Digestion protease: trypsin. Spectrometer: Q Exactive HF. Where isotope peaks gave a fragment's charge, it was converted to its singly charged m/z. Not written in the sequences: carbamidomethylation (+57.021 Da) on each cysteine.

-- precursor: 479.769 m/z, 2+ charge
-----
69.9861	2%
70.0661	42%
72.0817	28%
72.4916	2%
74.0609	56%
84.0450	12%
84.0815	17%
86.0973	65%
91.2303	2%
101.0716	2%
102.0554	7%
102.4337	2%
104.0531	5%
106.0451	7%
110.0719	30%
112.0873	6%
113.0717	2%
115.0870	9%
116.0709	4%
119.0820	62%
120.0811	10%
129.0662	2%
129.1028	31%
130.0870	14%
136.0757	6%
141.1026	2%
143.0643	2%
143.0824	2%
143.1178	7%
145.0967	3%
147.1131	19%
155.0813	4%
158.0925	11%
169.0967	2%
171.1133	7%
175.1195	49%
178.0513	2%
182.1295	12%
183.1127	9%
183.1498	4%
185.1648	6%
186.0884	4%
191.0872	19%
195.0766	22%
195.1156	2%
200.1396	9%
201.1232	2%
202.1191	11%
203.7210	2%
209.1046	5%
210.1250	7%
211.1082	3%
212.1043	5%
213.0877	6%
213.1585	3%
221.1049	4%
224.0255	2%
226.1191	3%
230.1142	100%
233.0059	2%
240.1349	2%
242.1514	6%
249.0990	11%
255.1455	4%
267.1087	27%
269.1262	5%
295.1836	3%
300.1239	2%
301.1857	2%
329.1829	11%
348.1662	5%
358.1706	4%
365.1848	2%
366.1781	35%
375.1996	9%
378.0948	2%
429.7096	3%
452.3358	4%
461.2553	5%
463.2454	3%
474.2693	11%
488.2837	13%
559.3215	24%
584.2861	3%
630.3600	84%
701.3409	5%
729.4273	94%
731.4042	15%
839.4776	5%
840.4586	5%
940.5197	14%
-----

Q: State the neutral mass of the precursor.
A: 957.523 Da, from (m/z − 1.00728) × 2.

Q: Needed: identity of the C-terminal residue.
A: R (arginine).

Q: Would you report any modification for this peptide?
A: Nope.

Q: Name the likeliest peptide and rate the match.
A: TQVAALAER - confident

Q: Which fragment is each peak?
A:
230.11,b2
729.43,y7
630.36,y6
86.10,imm L/I
74.06,a1
175.12,y1
72.08,imm V
559.32,y5
488.28,y4
84.05,imm E-H2O
158.09,y1-NH3
329.18,b3
202.12,a2
115.09,internal AA-CO
375.20,y3
102.06,imm E
171.11,internal VA
143.12,internal VA-CO
213.09,b2-NH3
112.09,imm R-NH3
242.15,internal VAA
840.46,y8-NH3
839.48,y8-H2O
212.10,b2-H2O
358.17,y3-NH3
143.08,internal AA
101.07,imm Q
301.19,a3

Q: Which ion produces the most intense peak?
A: The identity of the m/z 230.1142 peak is b2: the first 2 residues (TQ), charge 1+.

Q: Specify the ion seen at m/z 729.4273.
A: The peak at m/z 729.4273 is assigned to y7, which represents the last 7 residues (VAALAER), charge 1+.